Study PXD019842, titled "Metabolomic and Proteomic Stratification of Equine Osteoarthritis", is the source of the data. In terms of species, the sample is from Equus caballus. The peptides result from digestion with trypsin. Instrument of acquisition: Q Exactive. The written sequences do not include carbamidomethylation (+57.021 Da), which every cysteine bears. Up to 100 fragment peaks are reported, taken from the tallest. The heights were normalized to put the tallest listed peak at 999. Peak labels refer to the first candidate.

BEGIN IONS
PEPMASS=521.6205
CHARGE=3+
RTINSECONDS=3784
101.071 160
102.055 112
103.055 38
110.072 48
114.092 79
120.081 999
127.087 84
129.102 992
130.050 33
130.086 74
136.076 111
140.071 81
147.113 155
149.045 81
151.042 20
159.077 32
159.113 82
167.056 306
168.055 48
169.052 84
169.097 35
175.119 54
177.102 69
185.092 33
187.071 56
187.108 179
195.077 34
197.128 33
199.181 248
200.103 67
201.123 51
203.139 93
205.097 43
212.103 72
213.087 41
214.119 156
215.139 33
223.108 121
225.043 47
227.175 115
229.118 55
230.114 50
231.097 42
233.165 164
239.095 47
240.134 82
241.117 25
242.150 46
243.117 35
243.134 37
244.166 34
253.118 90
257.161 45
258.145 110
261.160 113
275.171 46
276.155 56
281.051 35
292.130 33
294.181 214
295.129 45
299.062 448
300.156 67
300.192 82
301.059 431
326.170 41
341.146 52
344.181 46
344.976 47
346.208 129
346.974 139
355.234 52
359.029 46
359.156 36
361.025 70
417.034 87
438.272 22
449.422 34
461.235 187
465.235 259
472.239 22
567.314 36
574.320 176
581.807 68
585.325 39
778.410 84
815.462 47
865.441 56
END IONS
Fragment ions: 147.113 y_1, 275.171 y_2, 346.208 y_3, 461.235 y_4, 574.320 y_5, 778.410 y_7, 865.441 y_8, 227.175 b_2, 355.234 b_3, 585.325 b_5, 129.102 y_1-18, 130.086 y_1-17, 257.161 y_2-18, 258.145 y_2-17, 438.272 b_4-18, 567.314 b_5-18, 199.181 a_2, 292.130 int SGF, 300.156 int LDA, 326.170 int TEL-18, 341.146 int QTE-18, 344.181 int TEL, 359.156 int QTE, 472.239 int LQTE, 101.071 immonium Q, 102.055 immonium E, 120.081 immonium F
Best hit: LLQTELSGFLDAQK
Confidence: 99%
Competing matches: none close
Mods: none
Molecular formula: C70H115N17O23
Monoisotopic mass: 1561.8352 Da
Backbone bonds with an ion: 10 of 13
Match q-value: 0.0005
Protein: Protein S100-A1 (S100A1, F6UNB9)
Precursor neutral mass: 1561.840 Da
Order not shown by the fragments: T4-E5, G8-F9